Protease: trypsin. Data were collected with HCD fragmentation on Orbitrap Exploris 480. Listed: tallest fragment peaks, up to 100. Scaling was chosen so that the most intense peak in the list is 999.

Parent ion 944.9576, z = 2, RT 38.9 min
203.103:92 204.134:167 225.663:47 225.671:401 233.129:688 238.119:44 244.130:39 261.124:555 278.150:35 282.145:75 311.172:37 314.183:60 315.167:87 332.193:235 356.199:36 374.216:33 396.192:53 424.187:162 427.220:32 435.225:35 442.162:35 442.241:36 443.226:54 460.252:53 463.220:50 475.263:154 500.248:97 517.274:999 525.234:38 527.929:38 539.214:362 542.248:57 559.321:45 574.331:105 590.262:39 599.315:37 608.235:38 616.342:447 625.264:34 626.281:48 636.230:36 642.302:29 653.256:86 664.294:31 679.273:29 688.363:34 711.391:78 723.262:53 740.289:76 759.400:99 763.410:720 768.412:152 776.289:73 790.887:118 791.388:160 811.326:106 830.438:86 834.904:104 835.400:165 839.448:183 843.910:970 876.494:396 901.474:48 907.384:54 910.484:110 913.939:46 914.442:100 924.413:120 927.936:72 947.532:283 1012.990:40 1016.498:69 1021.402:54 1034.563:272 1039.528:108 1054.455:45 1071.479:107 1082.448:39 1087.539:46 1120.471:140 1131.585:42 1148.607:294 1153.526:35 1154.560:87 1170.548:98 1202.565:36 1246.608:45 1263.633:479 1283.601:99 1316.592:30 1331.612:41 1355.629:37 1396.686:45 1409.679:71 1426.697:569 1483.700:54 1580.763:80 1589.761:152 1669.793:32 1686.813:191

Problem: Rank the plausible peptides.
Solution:
1. TTPYYDNSALFVGQQGK [secure, 99%]

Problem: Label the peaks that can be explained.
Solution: 203.10 b2, 204.13 y2, 233.13 internal PY-CO, 261.12 internal PY, 282.15 b3-H2O, 314.18 y3-H2O, 315.17 y3-NH3, 332.19 y3, 424.19 internal PYY, 435.23 a4, 442.16 internal YYD, 442.24 y4-H2O, 443.23 y4-NH3, 460.25 y4, 463.22 b4, 500.25 y5-NH3, 517.27 y5, 525.23 internal TPYY, 539.21 internal PYYD, 599.32 y6-NH3, 616.34 y6, 626.28 b5, 653.26 internal PYYDN, 740.29 internal PYYDNS, 763.41 y7, 834.90 y15-H2O²⁺, 835.40 y15-NH3²⁺, 843.91 y15²⁺, 876.49 y8, 947.53 y9, 1034.56 y10, 1131.59 y11-NH3, 1148.61 y11, 1246.61 y12-NH3, 1263.63 y12, 1409.68 y13-NH3, 1426.70 y13, 1589.76 y14, 1669.79 y15-NH3, 1686.81 y15

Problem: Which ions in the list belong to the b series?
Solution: b2, b4 and b5.

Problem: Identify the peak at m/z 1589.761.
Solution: The ion y14 gives the peak at m/z 1589.761; it corresponds to the last 14 residues (YYDNSALFVGQQGK), charge 1+.

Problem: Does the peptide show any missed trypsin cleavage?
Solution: Zero missed sites.

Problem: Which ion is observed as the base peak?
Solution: m/z: 517.274 | Ion: y5 | Description: the last 5 residues (GQQGK), charge 1+